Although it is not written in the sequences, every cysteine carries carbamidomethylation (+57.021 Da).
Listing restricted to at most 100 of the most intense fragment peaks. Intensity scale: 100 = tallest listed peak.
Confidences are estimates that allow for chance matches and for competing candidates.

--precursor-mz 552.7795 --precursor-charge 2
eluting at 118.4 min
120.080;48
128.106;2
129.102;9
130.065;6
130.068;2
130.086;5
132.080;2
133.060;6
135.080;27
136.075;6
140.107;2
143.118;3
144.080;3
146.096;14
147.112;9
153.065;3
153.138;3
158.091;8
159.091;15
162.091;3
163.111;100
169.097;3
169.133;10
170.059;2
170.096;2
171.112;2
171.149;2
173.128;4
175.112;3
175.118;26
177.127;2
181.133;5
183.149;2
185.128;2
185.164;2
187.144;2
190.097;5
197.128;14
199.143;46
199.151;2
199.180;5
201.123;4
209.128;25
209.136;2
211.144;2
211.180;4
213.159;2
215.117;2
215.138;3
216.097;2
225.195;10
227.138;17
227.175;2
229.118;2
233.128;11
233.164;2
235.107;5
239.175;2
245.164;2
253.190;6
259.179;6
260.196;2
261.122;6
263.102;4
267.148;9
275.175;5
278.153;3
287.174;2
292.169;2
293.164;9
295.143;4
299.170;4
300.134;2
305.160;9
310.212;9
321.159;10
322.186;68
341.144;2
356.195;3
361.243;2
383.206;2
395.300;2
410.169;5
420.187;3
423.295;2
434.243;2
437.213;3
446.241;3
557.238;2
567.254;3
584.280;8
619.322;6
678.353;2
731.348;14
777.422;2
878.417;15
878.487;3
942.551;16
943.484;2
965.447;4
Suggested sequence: [Delta:H(2)C(2)]-LSFFFDFR, probability 90%
Theoretical neutral mass: 1103.5440 Da
Mass error: +0.4 ppm
Intensity explained: 40%
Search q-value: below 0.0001
From protein: Fatty acid synthase (FASN, P49327)
Organism: Homo sapiens
Stretches of unproven order: none
Peak assignments: 120.080 imm. F, 140.107 b1, 158.091 y1-17, 175.118 y1, 199.143 a2, 209.128 b2-18, 227.138 b2, 305.160 y2-17, 322.186 y2, 356.195 b3-18, 410.169 int FFD, 420.187 y3-17, 437.213 y3, 557.238 int FFFD, 567.254 y4-17, 584.280 y4, 731.348 y5, 878.417 y6, 965.447 y7

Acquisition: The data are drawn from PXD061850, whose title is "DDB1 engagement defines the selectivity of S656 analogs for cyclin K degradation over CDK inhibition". The sample derives from Homo sapiens. Conditions of this sample: strain: OCI-AML5; material: cells. Proteolysis was carried out with trypsin. Mass spectrometer: Q Exactive HF. Fragmentation method: HCD.